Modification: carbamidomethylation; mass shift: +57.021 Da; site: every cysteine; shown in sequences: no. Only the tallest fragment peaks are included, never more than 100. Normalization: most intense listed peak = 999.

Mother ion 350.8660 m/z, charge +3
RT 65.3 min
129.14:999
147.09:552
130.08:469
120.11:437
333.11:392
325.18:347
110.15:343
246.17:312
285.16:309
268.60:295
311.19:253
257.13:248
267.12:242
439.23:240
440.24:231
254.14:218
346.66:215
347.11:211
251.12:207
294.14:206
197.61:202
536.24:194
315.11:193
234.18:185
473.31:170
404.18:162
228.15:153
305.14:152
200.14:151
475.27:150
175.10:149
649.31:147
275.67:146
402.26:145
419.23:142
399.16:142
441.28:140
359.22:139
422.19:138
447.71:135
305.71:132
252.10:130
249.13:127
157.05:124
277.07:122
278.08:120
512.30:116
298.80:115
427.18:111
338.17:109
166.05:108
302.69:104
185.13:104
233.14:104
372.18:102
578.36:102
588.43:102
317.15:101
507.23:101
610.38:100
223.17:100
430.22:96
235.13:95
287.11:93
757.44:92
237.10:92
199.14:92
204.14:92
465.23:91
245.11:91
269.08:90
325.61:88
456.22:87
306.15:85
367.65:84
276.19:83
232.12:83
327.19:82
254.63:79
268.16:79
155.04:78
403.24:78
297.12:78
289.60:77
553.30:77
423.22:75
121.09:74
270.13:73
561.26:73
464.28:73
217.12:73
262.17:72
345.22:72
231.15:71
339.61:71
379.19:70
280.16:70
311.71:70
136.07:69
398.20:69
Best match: [Carbamyl]-LHFHNLVK
ID confidence: fairly high, 85%
Runners-up: something unlisted - very low, 15%
Monoisotopic mass: 1049.5770 Da
Precursor error: -0.8 ppm
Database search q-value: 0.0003
Organism: Homo sapiens
Observed mass: 1049.576 Da
Ions assigned: 110.15: imm. H | 120.11: imm. F | 129.14: a1 or y1-H2O | 147.09: y1 | 157.05: b1 | 237.10: y4^2 | 246.17: y2 | 289.60: b4^2 | 294.14: b2 | 305.71: y5^2 | 346.66: b5^2 | 359.22: y3 | 379.19: y6^2 | 447.71: y7^2 | 473.31: y4 | 578.36: b4 | 610.38: y5 | 757.44: y6

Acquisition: Species of origin: Homo sapiens. Cleaved with trypsin. Setup: Orbitrap Fusion Lumos, HCD. Fragment m/z values are accurate only to about 0.5.